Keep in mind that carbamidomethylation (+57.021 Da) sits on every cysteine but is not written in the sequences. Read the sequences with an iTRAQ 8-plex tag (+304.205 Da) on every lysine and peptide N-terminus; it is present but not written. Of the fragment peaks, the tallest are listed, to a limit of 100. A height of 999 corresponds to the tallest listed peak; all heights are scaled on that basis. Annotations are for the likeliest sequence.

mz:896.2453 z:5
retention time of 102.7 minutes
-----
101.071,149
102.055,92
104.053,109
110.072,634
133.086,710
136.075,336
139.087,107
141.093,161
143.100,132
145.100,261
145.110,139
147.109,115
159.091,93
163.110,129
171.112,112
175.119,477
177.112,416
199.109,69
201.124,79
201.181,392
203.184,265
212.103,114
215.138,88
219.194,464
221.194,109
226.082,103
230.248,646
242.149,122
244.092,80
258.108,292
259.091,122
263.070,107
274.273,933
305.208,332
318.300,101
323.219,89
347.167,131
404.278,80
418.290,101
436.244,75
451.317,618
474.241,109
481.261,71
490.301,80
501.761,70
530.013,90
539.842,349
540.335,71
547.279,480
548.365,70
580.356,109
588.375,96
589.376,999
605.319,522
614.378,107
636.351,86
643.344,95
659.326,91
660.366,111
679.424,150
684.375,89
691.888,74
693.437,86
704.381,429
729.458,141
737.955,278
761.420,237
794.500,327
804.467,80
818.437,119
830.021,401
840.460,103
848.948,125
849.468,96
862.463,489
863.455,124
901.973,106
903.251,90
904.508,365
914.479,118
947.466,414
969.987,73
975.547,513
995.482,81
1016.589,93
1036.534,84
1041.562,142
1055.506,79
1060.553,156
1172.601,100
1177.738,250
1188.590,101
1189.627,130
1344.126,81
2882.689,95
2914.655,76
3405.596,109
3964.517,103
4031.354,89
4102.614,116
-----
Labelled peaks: 101.071 = immonium Q | 102.055 = immonium E | 104.053 = immonium M | 110.072 = immonium H | 136.075 = immonium Y | 175.119 = y(1) | 490.301 = b(2) | 605.319 = b(3) | 643.344 = y(11)++ | 704.381 = b(4) | 818.437 = b(5) | 904.508 = y(8) | 947.466 = b(6) | 1041.562 = y(9) | 1060.553 = b(7) | 1172.601 = y(10)
Suggested sequence: NADVNELQEIASEPDSTHVYNVAEFDLMHTVVESLTR
Probability: 90%
Competing matches: none in contention
Modifications: only the fixed ones
Elemental formula: C186[13C]7H302N51[15N]O68S
Monoisotopic mass: 4476.1698 Da
Error: +4.5 ppm
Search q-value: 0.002
Species: Homo sapiens
Measured neutral mass: 4476.190 Da
Order not shown by the fragments: N1-A2, Q8-D26, T30-T36

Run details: Species sampled: Homo sapiens. Experimental condition: material: uterosacral ligament connective tissue. Cleavage enzyme: trypsin. Instrument of acquisition: Q Exactive.